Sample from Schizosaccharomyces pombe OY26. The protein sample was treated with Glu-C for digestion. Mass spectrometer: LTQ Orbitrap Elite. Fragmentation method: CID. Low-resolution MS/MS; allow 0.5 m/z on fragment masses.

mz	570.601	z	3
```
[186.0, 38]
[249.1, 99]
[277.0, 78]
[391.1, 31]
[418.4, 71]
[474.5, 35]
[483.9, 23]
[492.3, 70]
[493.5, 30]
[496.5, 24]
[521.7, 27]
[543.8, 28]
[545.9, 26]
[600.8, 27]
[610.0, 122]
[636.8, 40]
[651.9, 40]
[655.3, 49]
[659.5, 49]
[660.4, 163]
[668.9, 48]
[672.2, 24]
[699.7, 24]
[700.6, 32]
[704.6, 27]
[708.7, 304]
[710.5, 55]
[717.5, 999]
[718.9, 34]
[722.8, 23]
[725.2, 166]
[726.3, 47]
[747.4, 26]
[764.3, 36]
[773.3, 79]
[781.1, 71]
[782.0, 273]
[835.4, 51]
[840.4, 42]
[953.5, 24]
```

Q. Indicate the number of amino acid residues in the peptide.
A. 15 residues.

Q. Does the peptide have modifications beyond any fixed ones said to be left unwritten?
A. Modifications to report: none.

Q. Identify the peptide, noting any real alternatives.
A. FENTGAHLNAYTSRE
Probability: 0.99
Also possible: none found

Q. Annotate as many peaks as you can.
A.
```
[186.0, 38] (?)
[249.1, 99] (a2)
[277.0, 78] (b2)
[391.1, 31] (?)
[418.4, 71] (?)
[474.5, 35] (?)
[483.9, 23] (?)
[492.3, 70] (?)
[493.5, 30] (?)
[496.5, 24] (?)
[521.7, 27] (?)
[543.8, 28] (?)
[545.9, 26] (y9²⁺)
[600.8, 27] (?)
[610.0, 122] (y11²⁺ or b11²⁺)
[636.8, 40] (?)
[651.9, 40] (?)
[655.3, 49] (y5)
[659.5, 49] (?)
[660.4, 163] (y12²⁺ or b12²⁺)
[668.9, 48] (?)
[672.2, 24] (?)
[699.7, 24] (?)
[700.6, 32] (?)
[704.6, 27] (?)
[708.7, 304] (y13-H2O²⁺ or y13-NH3²⁺)
[710.5, 55] (?)
[717.5, 999] (y13²⁺)
[718.9, 34] (?)
[722.8, 23] (?)
[725.2, 166] (?)
[726.3, 47] (?)
[747.4, 26] (?)
[764.3, 36] (?)
[773.3, 79] (?)
[781.1, 71] (?)
[782.0, 273] (y14²⁺ or b14²⁺)
[835.4, 51] (?)
[840.4, 42] (y7)
[953.5, 24] (y8)
```